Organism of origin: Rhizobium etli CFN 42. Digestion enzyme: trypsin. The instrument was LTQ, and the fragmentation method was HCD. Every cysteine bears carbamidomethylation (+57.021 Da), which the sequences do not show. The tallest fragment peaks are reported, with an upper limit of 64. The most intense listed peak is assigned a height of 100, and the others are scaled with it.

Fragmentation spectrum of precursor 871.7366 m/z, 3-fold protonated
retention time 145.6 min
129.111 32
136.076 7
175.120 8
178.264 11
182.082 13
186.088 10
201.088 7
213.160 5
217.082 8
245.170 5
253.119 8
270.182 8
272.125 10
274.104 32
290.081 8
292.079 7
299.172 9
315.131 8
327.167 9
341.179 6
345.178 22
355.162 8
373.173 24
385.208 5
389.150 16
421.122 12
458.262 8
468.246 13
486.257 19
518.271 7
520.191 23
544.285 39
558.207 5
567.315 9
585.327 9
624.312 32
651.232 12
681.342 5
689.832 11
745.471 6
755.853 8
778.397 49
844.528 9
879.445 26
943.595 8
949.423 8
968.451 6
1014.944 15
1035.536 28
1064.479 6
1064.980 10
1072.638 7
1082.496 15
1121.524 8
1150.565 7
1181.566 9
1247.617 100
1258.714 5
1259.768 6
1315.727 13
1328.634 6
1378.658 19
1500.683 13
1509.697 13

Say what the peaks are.
y1 at 175.120 | int(NA) at 186.088 | int(VL) at 213.160 | b2 at 217.082 | int(GVL) at 270.182 | int(N[+0.9840]GV) at 272.125 | b3 at 274.104 | int(CE) at 290.081 | int(MC) at 292.079 | y6^2 at 341.179 | a4 at 345.178 | b4-18 at 355.162 | b4 at 373.173 | int(N[+0.9840]GVL) at 385.208 | int(CEV) at 389.150 | int(MCE) at 421.122 | a5 at 458.262 | b5-18 at 468.246 | b5 at 486.257 | y10^2 at 518.271 | int(VMCE) at 520.191 | y5 at 544.285 | b6-18 at 567.315 | b6 at 585.327 | y12^2 at 624.312 | y6 at 681.342 | y13^2 at 689.832 | y7 at 778.397 | y8 at 879.445 | y17^2 at 949.423 | y18^2 at 1014.944 | y10 at 1035.536 | y19^2 at 1064.479 | y19^2 M+1 at 1064.980 | y11 at 1150.565 | y12 at 1247.617 | y13 at 1378.658 | y14 at 1509.697

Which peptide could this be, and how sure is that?
* TN[+0.9840]GVLVMCEVMMPDGVTPHPSNAR - 0.98

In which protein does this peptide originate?
Glutamine synthetase (glnII, Q2K5L6), residues 72 to 95.